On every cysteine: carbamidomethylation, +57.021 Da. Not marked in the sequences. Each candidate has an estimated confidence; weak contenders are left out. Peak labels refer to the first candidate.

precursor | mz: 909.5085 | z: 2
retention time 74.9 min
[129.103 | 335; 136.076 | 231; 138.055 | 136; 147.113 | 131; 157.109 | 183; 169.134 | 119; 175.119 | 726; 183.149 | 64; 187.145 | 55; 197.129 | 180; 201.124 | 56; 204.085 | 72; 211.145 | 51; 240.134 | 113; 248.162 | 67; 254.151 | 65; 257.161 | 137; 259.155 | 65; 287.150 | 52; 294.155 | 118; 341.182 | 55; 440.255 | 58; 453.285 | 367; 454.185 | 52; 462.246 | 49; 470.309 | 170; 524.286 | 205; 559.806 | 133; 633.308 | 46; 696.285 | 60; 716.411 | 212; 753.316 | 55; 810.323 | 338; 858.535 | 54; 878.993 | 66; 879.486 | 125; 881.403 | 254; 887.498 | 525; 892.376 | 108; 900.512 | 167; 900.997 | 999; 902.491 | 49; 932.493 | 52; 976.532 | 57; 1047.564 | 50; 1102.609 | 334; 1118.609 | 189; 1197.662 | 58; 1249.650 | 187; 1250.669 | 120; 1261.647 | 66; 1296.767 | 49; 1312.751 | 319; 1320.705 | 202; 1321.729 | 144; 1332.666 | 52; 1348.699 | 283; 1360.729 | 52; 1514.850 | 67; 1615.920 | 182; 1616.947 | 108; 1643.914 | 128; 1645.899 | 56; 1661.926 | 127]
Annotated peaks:
| m/z | ion |
|---|---|
| 175.119 | y(1) +R |
| 470.309 | y(4) +PVV |
| 1102.609 | y(10) |
| 1312.751 | y(12) +PL |
| 1514.850 | y(14) +TT |
| 1661.926 | y(15) +F |
| 716.411 | b(6) |
| 976.532 | b(8) +PY |
| 1047.564 | b(9) +A |
| 524.286 | b(9)^2 |
| 1118.609 | b(10) +A |
| 559.806 | b(10)^2 |
| 1249.650 | b(11) +M |
| 1348.699 | b(12) +V |
| 1643.914 | b(15) +PVV |
| 157.109 | y(1)-H2O |
| 257.161 | y(2)-NH3 |
| 453.285 | y(4)-NH3 |
| 287.150 | b(2)-NH3 |
| 1615.920 | a(15) |
| 900.512 | parent-H2O^2 |
| 900.997 | parent-NH3^2 |
| 169.134 | internal VP-CO |
| 183.149 | internal PL-CO |
| 197.129 | internal VP |
| 211.145 | internal PL |
| 633.308 | internal PYAAMV |
| 136.076 | immonium Y |
Best hit: RFTTPLPYAAMVPVVR (prob. 99%)
Elemental formula: C85H136N22O20S | Calculated mass: 1817.0022 Da | Share of listed intensity explained: 60% | Bonds covered: 10 of 15 | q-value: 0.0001 | Protein: Reelin (DPMN_004902, A0A9D4RW06) | Residues: 750-765

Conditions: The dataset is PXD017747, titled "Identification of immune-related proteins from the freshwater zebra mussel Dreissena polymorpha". Derived from Dreissena polymorpha. Enzyme: trypsin. Recorded on Q Exactive HF.